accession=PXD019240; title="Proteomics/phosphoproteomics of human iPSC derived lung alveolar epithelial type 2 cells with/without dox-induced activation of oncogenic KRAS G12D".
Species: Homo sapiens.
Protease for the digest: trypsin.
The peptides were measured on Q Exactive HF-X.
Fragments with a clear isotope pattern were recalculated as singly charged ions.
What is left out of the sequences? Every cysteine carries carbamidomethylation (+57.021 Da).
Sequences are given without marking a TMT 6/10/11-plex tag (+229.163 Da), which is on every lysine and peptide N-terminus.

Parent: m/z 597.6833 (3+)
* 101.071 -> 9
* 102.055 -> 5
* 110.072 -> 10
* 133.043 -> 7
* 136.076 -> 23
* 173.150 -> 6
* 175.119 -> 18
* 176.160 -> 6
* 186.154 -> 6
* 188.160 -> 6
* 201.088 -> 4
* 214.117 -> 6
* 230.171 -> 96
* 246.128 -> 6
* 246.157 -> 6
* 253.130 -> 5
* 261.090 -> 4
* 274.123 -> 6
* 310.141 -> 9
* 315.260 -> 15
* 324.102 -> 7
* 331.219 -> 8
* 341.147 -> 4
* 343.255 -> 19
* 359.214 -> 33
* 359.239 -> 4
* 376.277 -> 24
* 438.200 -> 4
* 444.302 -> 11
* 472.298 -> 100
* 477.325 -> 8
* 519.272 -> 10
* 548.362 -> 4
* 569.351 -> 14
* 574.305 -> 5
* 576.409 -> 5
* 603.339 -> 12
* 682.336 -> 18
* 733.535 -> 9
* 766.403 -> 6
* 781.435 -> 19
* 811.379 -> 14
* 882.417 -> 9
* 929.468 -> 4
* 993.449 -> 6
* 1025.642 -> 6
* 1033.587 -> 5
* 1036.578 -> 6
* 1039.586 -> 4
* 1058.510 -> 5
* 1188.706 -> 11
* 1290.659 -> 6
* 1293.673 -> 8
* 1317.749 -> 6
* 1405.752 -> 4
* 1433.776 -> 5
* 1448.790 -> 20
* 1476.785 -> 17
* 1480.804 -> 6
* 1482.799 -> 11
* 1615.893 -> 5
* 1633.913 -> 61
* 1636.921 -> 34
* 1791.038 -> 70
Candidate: IMEYYEKK [almost certain]
Modifications: only the fixed ones
Formula: C75[13C]12H138N13[15N]3O21S
Calculated monoisotopic mass: 1790.0257 Da
Mass error: +1.3 ppm
Matched intensity: 37%
Cleavages seen: 7 of 7
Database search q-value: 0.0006
Neutral mass: 1790.028 Da
Stretches of unproven order: none
Assignments: 376.277 (y1), 733.535 (y2), 1025.642 (y4), 1188.706 (y5), 1317.749 (y6), 1448.790 (y7), 343.255 (b1), 603.339 (b3), 766.403 (b4), 929.468 (b5), 1058.510 (b6), 315.260 (a1), 1791.038 (p), 102.055 (E immonium), 136.076 (Y immonium), 230.171 (cleaved tag)